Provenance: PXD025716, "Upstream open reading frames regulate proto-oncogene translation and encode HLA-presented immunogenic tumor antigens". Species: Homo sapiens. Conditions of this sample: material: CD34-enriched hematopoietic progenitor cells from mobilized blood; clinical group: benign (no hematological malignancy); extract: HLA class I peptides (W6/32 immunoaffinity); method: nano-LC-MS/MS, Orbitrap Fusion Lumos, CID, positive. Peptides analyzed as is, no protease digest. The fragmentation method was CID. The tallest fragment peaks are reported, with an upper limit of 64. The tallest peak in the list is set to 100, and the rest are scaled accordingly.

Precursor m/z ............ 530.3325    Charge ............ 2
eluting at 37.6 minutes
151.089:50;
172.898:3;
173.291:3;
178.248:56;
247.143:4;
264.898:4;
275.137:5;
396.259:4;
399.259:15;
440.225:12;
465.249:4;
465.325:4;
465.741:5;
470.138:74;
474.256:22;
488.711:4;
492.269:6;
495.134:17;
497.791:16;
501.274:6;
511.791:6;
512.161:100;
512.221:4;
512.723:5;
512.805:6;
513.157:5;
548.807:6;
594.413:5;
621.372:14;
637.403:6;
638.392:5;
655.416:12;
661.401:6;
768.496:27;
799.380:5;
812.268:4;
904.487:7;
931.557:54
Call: KYIQKPGLL
How sure: 99%
Mods: none; Precursor error: +1.5 ppm; Explained intensity: 22%; Protein: Membrane progestin receptor alpha (PAQR7, Q86WK9); Observed mass: 1058.650 Da
Assigned peaks: b2-NH3+ (275.137), int(KPGL) (396.259), y4+ (399.259), y6-NH3+ (638.392), y6+ (655.416), b5+ (661.401), y7+ (768.496), y8+ (931.557)